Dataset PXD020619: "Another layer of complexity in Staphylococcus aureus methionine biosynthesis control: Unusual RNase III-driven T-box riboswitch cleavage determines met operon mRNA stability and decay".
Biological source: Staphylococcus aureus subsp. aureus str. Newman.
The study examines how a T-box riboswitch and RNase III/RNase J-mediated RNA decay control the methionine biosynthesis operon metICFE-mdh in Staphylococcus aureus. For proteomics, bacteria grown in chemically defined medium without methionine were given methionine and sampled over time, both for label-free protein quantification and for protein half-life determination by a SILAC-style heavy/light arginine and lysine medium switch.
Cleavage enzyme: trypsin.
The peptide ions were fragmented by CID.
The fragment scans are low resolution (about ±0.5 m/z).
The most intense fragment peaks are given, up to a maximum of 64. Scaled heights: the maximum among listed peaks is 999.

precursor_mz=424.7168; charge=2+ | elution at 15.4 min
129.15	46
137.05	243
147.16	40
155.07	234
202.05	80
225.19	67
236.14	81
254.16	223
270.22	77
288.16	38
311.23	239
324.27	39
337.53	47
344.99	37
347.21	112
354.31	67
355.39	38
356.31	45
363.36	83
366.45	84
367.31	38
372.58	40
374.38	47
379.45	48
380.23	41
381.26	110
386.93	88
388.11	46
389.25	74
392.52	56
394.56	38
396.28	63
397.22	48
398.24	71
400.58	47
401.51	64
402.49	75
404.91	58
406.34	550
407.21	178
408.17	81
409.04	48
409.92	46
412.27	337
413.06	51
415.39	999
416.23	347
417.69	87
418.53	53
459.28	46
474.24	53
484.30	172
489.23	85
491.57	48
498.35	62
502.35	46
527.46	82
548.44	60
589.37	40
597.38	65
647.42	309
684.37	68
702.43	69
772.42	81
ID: SNYHSLK
Probability correct: 99%
PTMs: none
Matched intensity: 30%
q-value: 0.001
Protein match: Aspartate carbamoyltransferase catalytic subunit (pyrB, A6QGA1)
Protein positions: 164-170
Stretches of unproven order: none
Annotation:
129.15	46 y1-18
137.05	243 ?
147.16	40 y1
155.07	234 ?
202.05	80 b2
225.19	67 ?
236.14	81 ?
254.16	223 ?
270.22	77 ?
288.16	38 ?
311.23	239 ?
324.27	39 ?
337.53	47 ?
344.99	37 ?
347.21	112 y3 or b3-18
354.31	67 ?
355.39	38 ?
356.31	45 ?
363.36	83 ?
366.45	84 ?
367.31	38 ?
372.58	40 ?
374.38	47 ?
379.45	48 ?
380.23	41 ?
381.26	110 y6^2+
386.93	88 ?
388.11	46 ?
389.25	74 ?
392.52	56 ?
394.56	38 ?
396.28	63 ?
397.22	48 ?
398.24	71 ?
400.58	47 ?
401.51	64 ?
402.49	75 ?
404.91	58 ?
406.34	550 ?
407.21	178 ?
408.17	81 ?
409.04	48 ?
409.92	46 ?
412.27	337 ?
413.06	51 ?
415.39	999 parent-18^2+
416.23	347 ?
417.69	87 ?
418.53	53 ?
459.28	46 ?
474.24	53 ?
484.30	172 y4
489.23	85 ?
491.57	48 ?
498.35	62 ?
502.35	46 b4
527.46	82 ?
548.44	60 ?
589.37	40 b5
597.38	65 ?
647.42	309 y5
684.37	68 b6-18
702.43	69 b6
772.42	81 ?